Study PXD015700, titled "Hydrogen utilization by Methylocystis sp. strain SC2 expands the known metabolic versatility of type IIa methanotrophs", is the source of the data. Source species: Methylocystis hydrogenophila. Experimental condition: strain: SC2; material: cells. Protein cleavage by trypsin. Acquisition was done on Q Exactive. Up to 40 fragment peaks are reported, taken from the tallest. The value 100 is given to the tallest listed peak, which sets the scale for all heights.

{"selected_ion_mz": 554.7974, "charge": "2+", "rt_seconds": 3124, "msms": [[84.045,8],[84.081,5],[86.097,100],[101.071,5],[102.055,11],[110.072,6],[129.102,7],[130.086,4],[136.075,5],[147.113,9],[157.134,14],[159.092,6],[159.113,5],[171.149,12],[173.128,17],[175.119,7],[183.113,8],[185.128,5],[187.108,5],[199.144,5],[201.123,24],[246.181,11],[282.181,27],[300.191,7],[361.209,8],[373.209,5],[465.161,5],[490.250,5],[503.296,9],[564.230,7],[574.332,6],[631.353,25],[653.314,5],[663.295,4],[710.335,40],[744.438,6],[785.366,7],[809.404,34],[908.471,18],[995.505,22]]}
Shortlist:
1. ISVVGYEDVK | 0.99
Mods: none
Formula: C50H81N11O17
Matched intensity: 78%
Bond coverage: 9 of 9
Neutral mass: 1107.580 Da
Stretches of unproven order: none
Peak labels: 84.045: imm. E-H2O, 84.081: imm. K-NH3, 86.097: imm. L/I, 102.055: imm. E, 129.102: y1-H2O+, 130.086: y1-NH3+, 136.075: imm. Y, 147.113: y1+, 159.113: internal SV-CO, 171.149: internal VV-CO, 173.128: a2+, 183.113: b2-H2O+, 187.108: internal SV, 199.144: internal VV, 201.123: b2+, 246.181: y2+, 282.181: b3-H2O+, 300.191: b3+, 361.209: y3+, 465.161: internal GYED, 490.250: y4+, 653.314: y5+, 710.335: y6+, 809.404: y7+, 908.471: y8+, 995.505: y9+